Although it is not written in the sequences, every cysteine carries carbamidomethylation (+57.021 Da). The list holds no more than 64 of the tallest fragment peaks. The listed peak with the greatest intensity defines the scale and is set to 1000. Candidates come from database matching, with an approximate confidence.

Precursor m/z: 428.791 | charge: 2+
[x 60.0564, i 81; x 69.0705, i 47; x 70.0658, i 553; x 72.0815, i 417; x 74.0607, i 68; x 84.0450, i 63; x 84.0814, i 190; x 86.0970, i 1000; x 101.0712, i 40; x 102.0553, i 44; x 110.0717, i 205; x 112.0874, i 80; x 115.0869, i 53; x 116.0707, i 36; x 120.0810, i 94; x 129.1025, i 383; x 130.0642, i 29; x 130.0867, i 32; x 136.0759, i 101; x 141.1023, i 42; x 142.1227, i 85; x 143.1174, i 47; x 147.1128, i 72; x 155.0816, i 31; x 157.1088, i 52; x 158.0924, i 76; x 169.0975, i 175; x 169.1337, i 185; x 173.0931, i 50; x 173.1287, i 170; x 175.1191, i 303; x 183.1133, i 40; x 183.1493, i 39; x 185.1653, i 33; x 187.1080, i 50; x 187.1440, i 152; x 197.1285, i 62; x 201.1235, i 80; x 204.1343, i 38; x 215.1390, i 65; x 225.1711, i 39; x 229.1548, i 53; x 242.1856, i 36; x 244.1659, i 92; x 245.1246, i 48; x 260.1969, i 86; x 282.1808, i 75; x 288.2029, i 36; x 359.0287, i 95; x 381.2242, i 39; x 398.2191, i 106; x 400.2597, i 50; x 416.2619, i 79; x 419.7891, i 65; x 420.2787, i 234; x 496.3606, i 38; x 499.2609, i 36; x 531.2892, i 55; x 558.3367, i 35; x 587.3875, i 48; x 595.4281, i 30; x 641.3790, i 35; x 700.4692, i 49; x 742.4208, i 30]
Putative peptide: RLLLVSR
Match confidence: high
Chemical formula: C38H73N13O9
Calculated mass: 855.5654 Da
Matched intensity: 36%
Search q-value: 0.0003
Measured neutral mass: 855.567 Da
Fragment assignments:
72.0815	V immonium
86.0970	L/I immonium
112.0874	R-NH3 immonium
157.1088	y1-H2O+
158.0924	y1-NH3+
175.1191	y1+
245.1246	y2-NH3+
419.7891	p-H2O++
420.2787	p-NH3++
496.3606	b4+
587.3875	y5+
595.4281	b5+
700.4692	y6+

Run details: The sample comes from Streptomyces peucetius subsp. caesius. Protease for the digest: trypsin. MS2 spectra: HCD, acquired on Q Exactive HF.